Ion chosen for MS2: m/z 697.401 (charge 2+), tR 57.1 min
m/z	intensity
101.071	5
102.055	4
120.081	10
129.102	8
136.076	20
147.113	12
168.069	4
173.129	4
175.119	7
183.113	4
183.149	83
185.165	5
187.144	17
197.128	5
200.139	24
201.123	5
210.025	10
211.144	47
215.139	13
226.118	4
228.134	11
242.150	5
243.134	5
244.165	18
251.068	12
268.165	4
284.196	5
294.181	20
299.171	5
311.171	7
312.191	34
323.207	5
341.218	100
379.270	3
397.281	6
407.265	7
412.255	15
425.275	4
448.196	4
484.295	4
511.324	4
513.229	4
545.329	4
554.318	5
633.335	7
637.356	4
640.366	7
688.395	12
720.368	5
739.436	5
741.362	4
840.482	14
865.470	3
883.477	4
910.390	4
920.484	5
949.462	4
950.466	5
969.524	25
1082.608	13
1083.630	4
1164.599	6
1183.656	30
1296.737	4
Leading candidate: PLTIETVEVAPPK [99%]
Modified residues: none | Molecular formula: C64H108N14O20 | Monoisotopic mass: 1392.7864 Da | Bond coverage: 12 of 12 | Protein: S-(hydroxymethyl)glutathione dehydrogenase (PLOB_00029946, A0ABN8NYL9) | Order taken from the database: none
What each peak is: {"102.055": "imm(E)", "129.102": "y1-18", "147.113": "y1", "173.129": "internal TV-28", "183.113": "internal TV-18", "183.149": "a2", "187.144": "internal LT-28", "197.128": "internal LT-18", "201.123": "internal TV", "211.144": "b2", "215.139": "internal LT", "243.134": "internal IE", "244.165": "y2", "268.165": "internal VAP", "284.196": "a3", "294.181": "b3-18", "312.191": "b3", "323.207": "y3-18", "341.218": "y3", "397.281": "a4", "407.265": "b4-18", "412.255": "y4", "425.275": "b4", "511.324": "y5", "554.318": "b5", "637.356": "b6-18", "640.366": "y6", "688.395": "p-18(2+)", "739.436": "y7", "840.482": "y8", "865.470": "b8-18", "883.477": "b8", "969.524": "y9", "1082.608": "y10", "1183.656": "y11", "1296.737": "y12"}

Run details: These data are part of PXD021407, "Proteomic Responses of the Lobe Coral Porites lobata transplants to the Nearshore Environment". Origin (species): Porites lobata. Coral host S9 fraction in 6 M urea, centrifuged to remove zooxanthellae; reduced, alkylated, trypsin-digested; nanoLC C18 (5-35% acetonitrile, 90 min) on Q Exactive, top-20 DDA, triplicate injections, QC every 5th injection. Conditions of this sample: material: coral fragment; extract: host S9 post-mitochondrial protein fraction, tryptic digest. Digestion protease: trypsin. Acquisition details: instrument Q Exactive, fragmentation HCD.